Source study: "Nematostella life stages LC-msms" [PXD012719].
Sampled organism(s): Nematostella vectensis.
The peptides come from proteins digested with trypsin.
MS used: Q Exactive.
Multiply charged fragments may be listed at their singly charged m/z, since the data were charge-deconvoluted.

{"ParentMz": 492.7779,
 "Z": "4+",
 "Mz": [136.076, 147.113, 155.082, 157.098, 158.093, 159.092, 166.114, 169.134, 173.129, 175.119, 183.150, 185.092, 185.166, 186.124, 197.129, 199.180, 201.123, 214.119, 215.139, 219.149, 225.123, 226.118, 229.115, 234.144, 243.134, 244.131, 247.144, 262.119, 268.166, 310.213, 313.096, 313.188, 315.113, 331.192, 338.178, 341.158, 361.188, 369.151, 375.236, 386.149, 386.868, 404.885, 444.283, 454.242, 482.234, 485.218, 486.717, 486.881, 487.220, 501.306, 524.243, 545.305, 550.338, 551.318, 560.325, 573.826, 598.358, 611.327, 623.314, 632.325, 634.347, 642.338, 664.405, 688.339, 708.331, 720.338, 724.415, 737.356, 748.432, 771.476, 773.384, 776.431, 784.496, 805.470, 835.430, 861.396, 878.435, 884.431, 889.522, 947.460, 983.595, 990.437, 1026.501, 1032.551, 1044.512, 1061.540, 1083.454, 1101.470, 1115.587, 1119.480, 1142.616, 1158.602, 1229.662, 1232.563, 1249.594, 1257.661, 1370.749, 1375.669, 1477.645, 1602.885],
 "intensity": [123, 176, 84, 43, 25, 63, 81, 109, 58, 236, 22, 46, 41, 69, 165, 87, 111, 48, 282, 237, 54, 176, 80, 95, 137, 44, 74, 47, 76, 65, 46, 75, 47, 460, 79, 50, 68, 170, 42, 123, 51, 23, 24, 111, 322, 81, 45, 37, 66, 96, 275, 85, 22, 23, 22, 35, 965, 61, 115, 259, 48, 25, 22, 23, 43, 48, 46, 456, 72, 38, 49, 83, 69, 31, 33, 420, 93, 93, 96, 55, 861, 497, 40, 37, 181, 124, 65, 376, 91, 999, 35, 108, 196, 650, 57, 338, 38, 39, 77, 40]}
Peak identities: 147.113 y1 | 157.098 y3-H2O++ | 234.144 y2 | 268.166 internal IPG | 310.213 internal PVI | 313.188 y3-H2O | 331.192 y3 | 341.158 a4 | 369.151 b4 | 386.868 b11+++ | 444.283 y4 | 454.242 a5 | 482.234 b5 | 501.306 y5 | 598.358 y6 | 708.331 b7 | 1044.512 b10-NH3 | 1061.540 b10 | 1158.602 b11 | 1229.662 a12 | 1257.661 b12 | 1370.749 b13
Best candidate: SSGHLPEKPQPVIPGLPSK
Confidence: 0.99
Elemental formula: C89H146N24O26 | Monoisotopic mass: 1967.0840 Da | Matched intensity: 28% | Source protein: Eukaryotic translation initiation factor 4E nuclear import factor 1 (NEMVEDRAFT_v1g248360, A7T0K1) | Location: 607-625 | Organism: Nematostella vectensis | Order not fixed by the main ion series: S1-H4, P6-E7, K8-Q10